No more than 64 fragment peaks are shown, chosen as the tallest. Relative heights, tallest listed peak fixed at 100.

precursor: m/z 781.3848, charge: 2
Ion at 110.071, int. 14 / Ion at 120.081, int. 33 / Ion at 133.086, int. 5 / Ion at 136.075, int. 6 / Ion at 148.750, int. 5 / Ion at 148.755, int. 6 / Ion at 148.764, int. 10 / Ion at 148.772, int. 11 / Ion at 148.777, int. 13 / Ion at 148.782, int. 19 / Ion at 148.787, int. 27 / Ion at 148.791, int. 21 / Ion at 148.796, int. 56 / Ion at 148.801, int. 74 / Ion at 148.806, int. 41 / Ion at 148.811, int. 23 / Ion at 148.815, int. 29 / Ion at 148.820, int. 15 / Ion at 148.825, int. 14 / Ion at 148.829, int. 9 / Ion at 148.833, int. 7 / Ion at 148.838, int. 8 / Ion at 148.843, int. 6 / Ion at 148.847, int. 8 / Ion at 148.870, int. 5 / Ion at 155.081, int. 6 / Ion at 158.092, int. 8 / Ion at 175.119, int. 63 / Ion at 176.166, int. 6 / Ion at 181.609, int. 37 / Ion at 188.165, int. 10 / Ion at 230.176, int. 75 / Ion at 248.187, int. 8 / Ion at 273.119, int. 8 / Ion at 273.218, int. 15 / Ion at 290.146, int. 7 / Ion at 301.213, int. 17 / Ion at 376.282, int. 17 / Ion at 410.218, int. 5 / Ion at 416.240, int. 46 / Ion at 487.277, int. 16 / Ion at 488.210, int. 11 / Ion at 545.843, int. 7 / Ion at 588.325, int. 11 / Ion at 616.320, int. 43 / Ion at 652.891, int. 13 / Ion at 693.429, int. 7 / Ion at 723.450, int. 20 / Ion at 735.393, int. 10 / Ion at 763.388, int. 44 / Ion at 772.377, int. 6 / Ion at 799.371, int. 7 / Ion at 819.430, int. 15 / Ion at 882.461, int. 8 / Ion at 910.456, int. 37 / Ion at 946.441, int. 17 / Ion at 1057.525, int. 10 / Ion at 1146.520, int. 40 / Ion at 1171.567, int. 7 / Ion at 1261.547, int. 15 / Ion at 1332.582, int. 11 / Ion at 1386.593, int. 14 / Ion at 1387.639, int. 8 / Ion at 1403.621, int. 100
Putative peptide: (tmt)-ADAEFFFNTDR, very strong
Molecular formula: C68[13C]4H101N16[15N]O22 | Precursor mass error: +8.9 ppm | Explained intensity: 37% | Cleavages seen: 10 of 10 | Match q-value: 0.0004 | Protein's organism: Escherichia coli | Neutral mass: 1560.755 Da | Peptide ends: one end was not made by the enzyme | Residues the ladder does not order: none
Peak labels: immonium F at 120.081, y1-17 at 158.092, y1 at 175.119, y2-17 at 273.119, y2 at 290.146, b1 at 301.213, b2 at 416.240, b3 at 487.277, y4-17 at 488.210, a4 at 588.325, b4 at 616.320, a5 at 735.393, b5 at 763.388, prec-18^2+ at 772.377, y6 at 799.371, a6 at 882.461, b6 at 910.456, y7 at 946.441, b7 at 1057.525, y9 at 1146.520, b8 at 1171.567, y10 at 1261.547, b10 at 1387.639

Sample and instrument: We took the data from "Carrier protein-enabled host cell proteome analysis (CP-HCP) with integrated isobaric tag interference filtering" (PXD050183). Organism(s): Escherichia coli. Sample conditions: strain: DH5-alpha; material: cell lysate digest; medium: LB broth. The protein sample was treated with trypsin for digestion. Fragmentation: HCD; instrument: Orbitrap Fusion.